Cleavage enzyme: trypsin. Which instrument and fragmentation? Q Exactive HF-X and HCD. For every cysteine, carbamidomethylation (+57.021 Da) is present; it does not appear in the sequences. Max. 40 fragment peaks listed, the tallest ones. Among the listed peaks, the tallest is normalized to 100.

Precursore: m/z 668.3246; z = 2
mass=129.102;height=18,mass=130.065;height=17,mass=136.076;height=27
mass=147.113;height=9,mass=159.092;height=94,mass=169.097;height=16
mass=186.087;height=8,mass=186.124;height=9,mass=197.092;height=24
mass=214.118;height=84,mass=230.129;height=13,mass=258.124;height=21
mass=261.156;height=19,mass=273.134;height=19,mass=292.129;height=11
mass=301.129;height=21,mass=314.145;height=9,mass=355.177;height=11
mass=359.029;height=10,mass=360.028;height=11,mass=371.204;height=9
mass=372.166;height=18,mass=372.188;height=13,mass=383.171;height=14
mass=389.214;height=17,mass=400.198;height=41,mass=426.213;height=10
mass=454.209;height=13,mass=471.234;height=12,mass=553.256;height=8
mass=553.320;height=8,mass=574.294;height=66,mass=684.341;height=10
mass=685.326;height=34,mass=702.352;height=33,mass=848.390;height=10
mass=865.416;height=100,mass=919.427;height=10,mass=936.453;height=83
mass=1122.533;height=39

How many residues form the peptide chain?
11 residues.

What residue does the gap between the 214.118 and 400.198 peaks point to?
The residue matching the gap of 186.080 is tryptophan (W), residue mass 186.079.

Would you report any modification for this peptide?
Negative.

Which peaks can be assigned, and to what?
147.11 is y1+, 261.16 is y2+, 389.21 is y3+, 574.29 is y5+, 702.35 is y6+, 865.42 is y7+, 936.45 is y8+, 1122.53 is y9+, 214.12 is b2+, 400.20 is b3+, 471.23 is b4+, 129.10 is y1-H2O+, 371.20 is y3-H2O+, 372.19 is y3-NH3+, 685.33 is y6-NH3+, 848.39 is y7-NH3+, 919.43 is y8-NH3+, 553.26 is y9-NH3++, 197.09 is b2-NH3+, 383.17 is b3-NH3+, 454.21 is b4-NH3+, 186.12 is a2+, 186.09 is int(QG), 230.13 is int(WA-CO), 258.12 is int(WA), 273.13 is int(NW-CO), 292.13 is int(YQ), 301.13 is int(NW), 314.15 is int(QGQ), 372.17 is int(NWA), 136.08 is imm. Y, 159.09 is imm. W

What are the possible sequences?
VNWAYQGQQNK (confidence 0.99)

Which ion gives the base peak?
The peak at m/z 865.416 belongs to y7+, i.e. the last 7 residues (YQGQQNK), charge 1+.

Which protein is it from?
Polyadenylate-binding protein (A0A0F7ST56), residues 400 to 410.

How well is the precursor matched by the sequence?
Using the theoretical m/z of 668.3257, one obtains an error of -1.6 ppm.

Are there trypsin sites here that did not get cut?
No.